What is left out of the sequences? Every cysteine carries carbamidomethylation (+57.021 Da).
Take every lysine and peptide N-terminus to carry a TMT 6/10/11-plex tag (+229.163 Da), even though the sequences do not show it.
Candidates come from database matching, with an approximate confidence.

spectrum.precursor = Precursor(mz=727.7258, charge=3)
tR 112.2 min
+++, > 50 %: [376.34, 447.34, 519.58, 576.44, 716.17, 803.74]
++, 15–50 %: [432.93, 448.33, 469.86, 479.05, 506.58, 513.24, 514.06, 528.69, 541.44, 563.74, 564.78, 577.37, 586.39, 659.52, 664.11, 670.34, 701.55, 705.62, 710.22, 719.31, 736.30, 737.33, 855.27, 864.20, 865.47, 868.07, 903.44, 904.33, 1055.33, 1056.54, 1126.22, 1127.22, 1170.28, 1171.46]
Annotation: 376.34 [y1] | 447.34 [y2] | 576.44 [y3] | 736.30 [y4] | 864.20 [y5] | 1126.22 [y7] | 563.74 [y7++] | 664.11 [y9++] | 541.44 [b3] | 670.34 [b4] | 855.27 [b6] | 479.05 [b7++] | 1055.33 [b8] | 528.69 [b8++] | 659.52 [b10++] | 803.74 [b12++] | 868.07 [b13++] | 903.44 [b14++] | 469.86 [b7-H2O++] | 513.24 [a3] | 448.33 [y2 M+1] | 577.37 [y3 M+1] | 737.33 [y4 M+1] | 1127.22 [y7 M+1]
Potential peptides: {"VVIEGQTVDFQCEAK": "very strong"}
Theoretical neutral mass: 2180.1553 Da
Precursor error: +0.1 ppm
Share of listed intensity explained: 63%
Protein's organism: Homo sapiens
Measured neutral mass: 2180.156 Da

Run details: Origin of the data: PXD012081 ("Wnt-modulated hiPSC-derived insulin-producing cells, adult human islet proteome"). The biological material was derived from Homo sapiens. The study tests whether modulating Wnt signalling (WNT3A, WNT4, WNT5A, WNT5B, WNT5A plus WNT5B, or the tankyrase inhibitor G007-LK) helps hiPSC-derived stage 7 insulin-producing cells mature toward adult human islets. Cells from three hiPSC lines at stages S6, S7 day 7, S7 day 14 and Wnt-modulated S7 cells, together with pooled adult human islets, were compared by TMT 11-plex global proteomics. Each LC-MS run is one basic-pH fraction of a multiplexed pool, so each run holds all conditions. The proteins had been digested by trypsin. Peptides were fragmented with CID and the spectra were recorded on Orbitrap Fusion. MS2 resolution: low (0.5 m/z tolerance).